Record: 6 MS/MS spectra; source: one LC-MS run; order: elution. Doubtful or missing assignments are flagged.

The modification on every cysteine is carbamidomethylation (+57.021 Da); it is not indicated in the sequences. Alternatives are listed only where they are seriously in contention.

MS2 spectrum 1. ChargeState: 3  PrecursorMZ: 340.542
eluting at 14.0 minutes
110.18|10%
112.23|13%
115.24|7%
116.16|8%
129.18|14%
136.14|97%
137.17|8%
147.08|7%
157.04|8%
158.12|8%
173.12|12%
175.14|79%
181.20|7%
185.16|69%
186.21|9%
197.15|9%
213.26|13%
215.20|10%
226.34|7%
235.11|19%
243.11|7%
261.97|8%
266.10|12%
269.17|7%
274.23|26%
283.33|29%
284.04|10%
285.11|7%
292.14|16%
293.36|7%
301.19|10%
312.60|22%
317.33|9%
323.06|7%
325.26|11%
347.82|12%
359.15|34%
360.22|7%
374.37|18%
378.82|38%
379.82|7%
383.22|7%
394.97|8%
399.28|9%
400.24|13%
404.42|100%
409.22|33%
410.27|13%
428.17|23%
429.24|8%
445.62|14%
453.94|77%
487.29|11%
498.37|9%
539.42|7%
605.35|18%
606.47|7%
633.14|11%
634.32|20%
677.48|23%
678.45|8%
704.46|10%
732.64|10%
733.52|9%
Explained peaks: immonium H = 110.18, y1 = 175.14, a2 = 185.16, b2 = 213.26, y4++ = 283.33, y5++ = 347.82, y6++ = 404.42, y3 = 409.22, y3 iso1 = 410.27, y7++ = 453.94
Candidates, best first:
1) IVIERPHR - firm
Calculated monoisotopic mass: 1018.6036 Da
Matched intensity: 37%
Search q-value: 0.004
Protein match: Small ribosomal subunit protein uS3 (rpsC, A0A1S1P4Z3)
Neutral mass: 1018.604 Da

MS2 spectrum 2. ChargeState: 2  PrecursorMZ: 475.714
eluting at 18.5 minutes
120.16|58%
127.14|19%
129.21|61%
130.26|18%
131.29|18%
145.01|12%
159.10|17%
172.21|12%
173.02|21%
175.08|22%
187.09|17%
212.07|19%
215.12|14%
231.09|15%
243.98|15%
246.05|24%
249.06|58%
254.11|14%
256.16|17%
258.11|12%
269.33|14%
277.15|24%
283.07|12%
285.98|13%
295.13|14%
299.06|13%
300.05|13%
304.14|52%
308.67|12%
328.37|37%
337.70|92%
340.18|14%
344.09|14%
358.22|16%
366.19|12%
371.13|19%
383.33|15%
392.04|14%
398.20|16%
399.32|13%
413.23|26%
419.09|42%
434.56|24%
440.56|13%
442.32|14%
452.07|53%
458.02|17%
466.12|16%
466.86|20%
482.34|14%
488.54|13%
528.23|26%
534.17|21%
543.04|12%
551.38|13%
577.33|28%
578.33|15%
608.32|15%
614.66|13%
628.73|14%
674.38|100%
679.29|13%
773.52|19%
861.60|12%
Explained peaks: y1 = 175.08, a2 = 249.06, b2 = 277.15, y2 = 304.14, y6++ = 337.70, b4-H2O = 413.23, y3 = 419.09, prec-H2O++ = 466.86, y5 = 577.33, y6 = 674.38
Candidates, best first:
1) FEPGTDER - fair
Neutral mass: 949.413 Da

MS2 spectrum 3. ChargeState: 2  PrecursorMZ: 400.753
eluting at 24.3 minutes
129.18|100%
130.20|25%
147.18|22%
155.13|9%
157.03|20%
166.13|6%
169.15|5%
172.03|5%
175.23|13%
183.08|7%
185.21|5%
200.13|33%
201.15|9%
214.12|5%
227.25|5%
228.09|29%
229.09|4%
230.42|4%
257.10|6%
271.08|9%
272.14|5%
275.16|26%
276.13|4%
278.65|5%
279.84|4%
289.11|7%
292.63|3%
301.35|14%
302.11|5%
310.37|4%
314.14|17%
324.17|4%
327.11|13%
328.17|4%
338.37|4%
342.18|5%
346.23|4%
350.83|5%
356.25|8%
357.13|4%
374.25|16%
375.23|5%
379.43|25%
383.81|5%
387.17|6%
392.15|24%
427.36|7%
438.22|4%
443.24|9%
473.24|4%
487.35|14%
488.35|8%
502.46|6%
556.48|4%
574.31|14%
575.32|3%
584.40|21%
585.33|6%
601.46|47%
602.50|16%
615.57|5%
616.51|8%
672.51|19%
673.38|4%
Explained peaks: no ion series assigned
Candidates, best first: unassigned
Neutral mass: 799.491 Da

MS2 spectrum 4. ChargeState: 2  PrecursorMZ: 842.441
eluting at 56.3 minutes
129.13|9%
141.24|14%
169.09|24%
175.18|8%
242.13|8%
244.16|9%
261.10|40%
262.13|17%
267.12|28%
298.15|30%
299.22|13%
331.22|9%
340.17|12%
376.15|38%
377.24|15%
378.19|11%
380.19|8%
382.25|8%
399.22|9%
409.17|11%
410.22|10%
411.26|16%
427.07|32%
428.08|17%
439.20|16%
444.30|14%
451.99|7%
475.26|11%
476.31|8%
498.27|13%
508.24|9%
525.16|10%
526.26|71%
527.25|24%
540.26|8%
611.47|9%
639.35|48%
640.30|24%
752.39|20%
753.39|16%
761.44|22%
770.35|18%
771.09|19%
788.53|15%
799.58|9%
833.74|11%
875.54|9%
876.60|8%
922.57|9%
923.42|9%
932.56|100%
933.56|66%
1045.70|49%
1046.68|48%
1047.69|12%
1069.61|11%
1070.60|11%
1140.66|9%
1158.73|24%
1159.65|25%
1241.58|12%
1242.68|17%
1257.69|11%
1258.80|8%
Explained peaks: no ion series assigned
Candidates, best first: unassigned
Neutral mass: 1682.867 Da

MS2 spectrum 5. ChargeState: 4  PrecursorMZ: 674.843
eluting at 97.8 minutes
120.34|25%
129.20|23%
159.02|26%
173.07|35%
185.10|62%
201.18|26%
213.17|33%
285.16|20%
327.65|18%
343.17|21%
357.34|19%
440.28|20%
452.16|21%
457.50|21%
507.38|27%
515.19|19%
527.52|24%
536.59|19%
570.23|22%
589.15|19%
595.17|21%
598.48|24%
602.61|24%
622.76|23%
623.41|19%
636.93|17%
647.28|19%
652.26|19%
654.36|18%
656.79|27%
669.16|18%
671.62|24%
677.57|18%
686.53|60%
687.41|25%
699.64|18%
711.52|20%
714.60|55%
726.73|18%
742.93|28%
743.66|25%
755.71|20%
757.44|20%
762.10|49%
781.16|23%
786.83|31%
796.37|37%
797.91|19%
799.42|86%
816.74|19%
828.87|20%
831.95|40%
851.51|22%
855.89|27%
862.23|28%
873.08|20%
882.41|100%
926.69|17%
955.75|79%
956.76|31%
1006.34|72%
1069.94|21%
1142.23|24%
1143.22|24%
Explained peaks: immonium W = 159.02, b3 = 343.17, b4-H2O = 440.28, y4 = 515.19, y17+++ = 647.28, b13-H2O++ = 654.36, y11++ = 686.53, y12++ = 742.93, y13++ = 799.42, y14++ = 855.89, b18++ = 1006.34
Candidates, best first:
1) ADRDDQGGGNLLIEWIEEGISRPR - speculative
Neutral mass: 2695.343 Da

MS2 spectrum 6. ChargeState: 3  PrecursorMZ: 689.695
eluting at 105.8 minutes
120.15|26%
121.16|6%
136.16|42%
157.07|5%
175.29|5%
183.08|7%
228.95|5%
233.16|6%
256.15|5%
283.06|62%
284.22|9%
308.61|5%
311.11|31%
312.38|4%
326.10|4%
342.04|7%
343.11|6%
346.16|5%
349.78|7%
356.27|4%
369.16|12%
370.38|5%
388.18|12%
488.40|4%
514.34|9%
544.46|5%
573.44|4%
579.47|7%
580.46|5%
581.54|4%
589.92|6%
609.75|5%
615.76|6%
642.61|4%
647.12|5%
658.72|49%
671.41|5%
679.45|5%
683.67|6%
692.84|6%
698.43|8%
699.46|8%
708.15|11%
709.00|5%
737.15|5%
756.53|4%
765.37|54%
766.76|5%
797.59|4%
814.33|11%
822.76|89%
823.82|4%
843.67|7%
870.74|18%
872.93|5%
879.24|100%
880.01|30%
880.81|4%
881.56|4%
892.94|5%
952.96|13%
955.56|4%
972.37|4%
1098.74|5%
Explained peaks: immonium F = 120.15, immonium Y = 136.16, y1-H2O = 157.07, y1 = 175.29, a2 = 283.06, b2 = 311.11, y3 = 388.18, y9++ = 579.47, y11++ = 658.72, y12++ = 708.15, y13++ = 765.37, y14++ = 822.76, y15++ = 879.24, y16++ = 952.96
Candidates, best first:
1) YFLDNVTGWILELDRGR - firm
Calculated monoisotopic mass: 2066.0585 Da
Matched intensity: 62%
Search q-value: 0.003
Protein match: Energy-dependent translational throttle protein EttA (ettA, A0A1S1P0Y7)
Neutral mass: 2066.063 Da

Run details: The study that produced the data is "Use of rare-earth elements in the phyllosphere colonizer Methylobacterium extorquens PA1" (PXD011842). The biological source of the sample is Methylorubrum extorquens PA1. Sample details: strain: PA1; material: bacterial cells. The enzyme used for digestion was trypsin. Fragmentation: HCD; instrument: Orbitrap Fusion. MS2 resolution: low (0.5 m/z tolerance).